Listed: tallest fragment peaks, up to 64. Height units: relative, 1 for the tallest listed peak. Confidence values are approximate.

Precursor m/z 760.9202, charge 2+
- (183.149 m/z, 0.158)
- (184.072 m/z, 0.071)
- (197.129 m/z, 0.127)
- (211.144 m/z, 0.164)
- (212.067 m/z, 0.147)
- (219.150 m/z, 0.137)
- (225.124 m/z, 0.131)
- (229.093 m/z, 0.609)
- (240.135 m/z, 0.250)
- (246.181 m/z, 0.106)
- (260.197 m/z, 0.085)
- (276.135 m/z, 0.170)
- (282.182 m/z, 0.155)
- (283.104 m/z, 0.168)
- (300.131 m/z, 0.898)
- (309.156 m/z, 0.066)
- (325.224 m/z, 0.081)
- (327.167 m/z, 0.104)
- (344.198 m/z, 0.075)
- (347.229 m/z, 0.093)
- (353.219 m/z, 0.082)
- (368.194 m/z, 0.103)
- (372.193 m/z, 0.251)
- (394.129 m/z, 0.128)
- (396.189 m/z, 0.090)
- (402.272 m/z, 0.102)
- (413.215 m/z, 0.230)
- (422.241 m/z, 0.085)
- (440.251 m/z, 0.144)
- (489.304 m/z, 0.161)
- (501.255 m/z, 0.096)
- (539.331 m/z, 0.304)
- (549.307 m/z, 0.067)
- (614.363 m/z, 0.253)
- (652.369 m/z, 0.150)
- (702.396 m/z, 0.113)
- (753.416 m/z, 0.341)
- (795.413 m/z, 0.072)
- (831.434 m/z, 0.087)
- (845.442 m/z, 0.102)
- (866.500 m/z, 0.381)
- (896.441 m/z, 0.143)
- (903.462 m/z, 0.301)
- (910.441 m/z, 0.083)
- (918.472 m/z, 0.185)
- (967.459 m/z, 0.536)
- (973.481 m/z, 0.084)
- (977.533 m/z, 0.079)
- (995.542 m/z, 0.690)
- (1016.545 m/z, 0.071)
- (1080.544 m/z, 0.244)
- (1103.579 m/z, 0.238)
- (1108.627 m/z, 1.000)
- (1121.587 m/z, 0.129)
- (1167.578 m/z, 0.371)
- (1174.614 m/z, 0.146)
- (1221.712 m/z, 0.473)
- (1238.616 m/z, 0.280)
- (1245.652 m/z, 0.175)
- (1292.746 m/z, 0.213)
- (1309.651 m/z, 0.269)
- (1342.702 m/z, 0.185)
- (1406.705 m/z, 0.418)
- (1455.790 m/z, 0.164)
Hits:
* NNALLEITYSGVVK (almost certain)
Molecular formula: C68H113N17O22
Calculated mass: 1519.8246 Da
Matched intensity: 43%
Bond coverage: 10 of 13
Protein's organism: Saccharomyces cerevisiae
Ions assigned: 246.181 y2 +VK | 402.272 y4 +GV | 489.304 y5 +S | 652.369 y6 +Y | 753.416 y7 +T | 866.500 y8 +I | 995.542 y9 +E | 1108.627 y10 +L | 1221.712 y11 +L | 1292.746 y12 +A | 229.093 b2 +NN | 300.131 b3 +A | 413.215 b4 +L | 977.533 y9-H2O | 212.067 b2-NH3 | 283.104 b3-NH3 | 396.189 b4-NH3

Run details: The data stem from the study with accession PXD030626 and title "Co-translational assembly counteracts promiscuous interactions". The sample was prepared from Saccharomyces cerevisiae. The sample: material: affinity pull-down eluate. Proteolysis was carried out with trypsin. Source instrument: Orbitrap Fusion Lumos. The peak lists were processed by MaxQuant, which moves fragments of known charge to their 1+ m/z.